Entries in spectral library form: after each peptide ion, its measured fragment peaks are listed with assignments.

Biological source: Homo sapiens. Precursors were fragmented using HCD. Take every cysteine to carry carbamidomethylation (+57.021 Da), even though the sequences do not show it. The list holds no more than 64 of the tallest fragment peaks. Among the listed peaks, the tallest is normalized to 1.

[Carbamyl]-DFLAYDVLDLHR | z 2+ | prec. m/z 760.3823
  (1512.633, 0.029)
  (1447.135, 0.023)
  (1407.368, 0.025)
  (1346.788, 0.024)
  (1300.314, 0.030)
  (1227.737, 0.022)
  (1163.591, 0.028)
  (1101.571, 0.125) y_9
  (1052.187, 0.028)
  (1045.964, 0.025)
  (1030.532, 0.172) y_8
  (867.469, 0.111) y_7
  (849.399, 0.023)
  (815.583, 0.024)
  (789.670, 0.025)
  (757.414, 0.023)
  (752.444, 0.127) y_6
  (735.254, 0.032)
  (717.424, 0.026)
  (678.482, 0.024)
  (653.374, 0.053) y_5
  (651.252, 0.026)
  (595.354, 0.027)
  (543.915, 0.022)
  (540.289, 0.049) y_4
  (538.644, 0.027)
  (429.195, 0.030)
  (428.684, 0.025)
  (425.261, 0.190) y_3
  (419.192, 0.179) b_3
  (413.083, 0.027)
  (370.746, 0.025)
  (369.893, 0.024)
  (341.207, 0.040)
  (336.786, 0.022)
  (312.180, 0.038) y_2
  (306.109, 0.434) b_2
  (305.002, 0.025)
  (302.642, 0.027)
  (274.105, 0.029)
  (272.329, 0.023)
  (263.102, 0.043)
  (260.103, 0.026)
  (227.401, 0.023)
  (221.016, 0.021)
  (209.832, 0.025)
  (207.409, 0.025)
  (202.765, 0.020)
  (190.913, 0.025)
  (185.129, 0.030) int. LA
  (177.554, 0.022)
  (175.119, 0.181) y_1
  (166.789, 0.051)
  (166.390, 0.021)
  (154.746, 0.024)
  (140.190, 0.022)
  (138.126, 0.027)
  (136.076, 0.077) imm Y
  (121.020, 0.021)
  (120.081, 1.000) imm F
  (118.031, 0.023)
  (112.066, 0.022)
  (110.071, 0.055) imm H
  (106.121, 0.022)
Posterior probability: 0.99